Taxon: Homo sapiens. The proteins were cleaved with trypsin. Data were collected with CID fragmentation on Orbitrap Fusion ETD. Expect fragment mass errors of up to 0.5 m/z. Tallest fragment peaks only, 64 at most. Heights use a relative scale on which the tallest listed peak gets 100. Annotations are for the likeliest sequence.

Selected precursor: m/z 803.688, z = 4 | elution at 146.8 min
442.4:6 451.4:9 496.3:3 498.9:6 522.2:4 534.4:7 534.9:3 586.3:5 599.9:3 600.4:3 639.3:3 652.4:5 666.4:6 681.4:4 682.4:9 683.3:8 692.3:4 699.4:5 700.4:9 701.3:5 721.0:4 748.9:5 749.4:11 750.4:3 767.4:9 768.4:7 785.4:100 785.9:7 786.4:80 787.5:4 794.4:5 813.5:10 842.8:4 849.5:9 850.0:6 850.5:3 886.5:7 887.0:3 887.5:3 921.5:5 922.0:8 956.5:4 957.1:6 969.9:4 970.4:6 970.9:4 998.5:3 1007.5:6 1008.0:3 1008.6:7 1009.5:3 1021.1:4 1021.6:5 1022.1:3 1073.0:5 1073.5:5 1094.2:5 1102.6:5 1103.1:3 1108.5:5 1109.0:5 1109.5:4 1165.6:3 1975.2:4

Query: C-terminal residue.
Lysine, written K.

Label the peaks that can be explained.
451.4 (y1 +K(itraq8)), 442.4 (y2²⁺ +K(itraq8)), 498.9 (y3²⁺ +L), 534.4 (y4²⁺ +A), 599.9 (y5²⁺ +M), 721.0 (y7²⁺ +EL), 785.4 (y8²⁺ +E), 849.5 (y9²⁺ +Q), 956.5 (y11²⁺ +TL), 1021.1 (y12²⁺ +E), 1102.6 (y13²⁺ +Y), 749.4 (b4), 1008.6 (b6 +MQ), 886.5 (b12²⁺), 1007.5 (b14²⁺ +EL), 1073.0 (b15²⁺ +M), 1108.5 (b16²⁺ +A), 692.3 (b9-H2O²⁺), 748.9 (b10-H2O²⁺), 998.5 (b14-H2O²⁺), 750.4 (b4 M+1), 1009.5 (b6 M+1)

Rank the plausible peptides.
(itraq8)-SDLEMQYETLQEELMALK(itraq8)K(itraq8)
How sure: firm
Alternatives: none

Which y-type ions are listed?
y1, y2, y3, y4, y5, y7, y8, y9, y11, y12 and y13.

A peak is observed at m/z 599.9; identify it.
m/z 599.9, ion y5²⁺, the last 5 residues (MALKK), charge 2+.

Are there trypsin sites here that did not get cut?
1, after K18.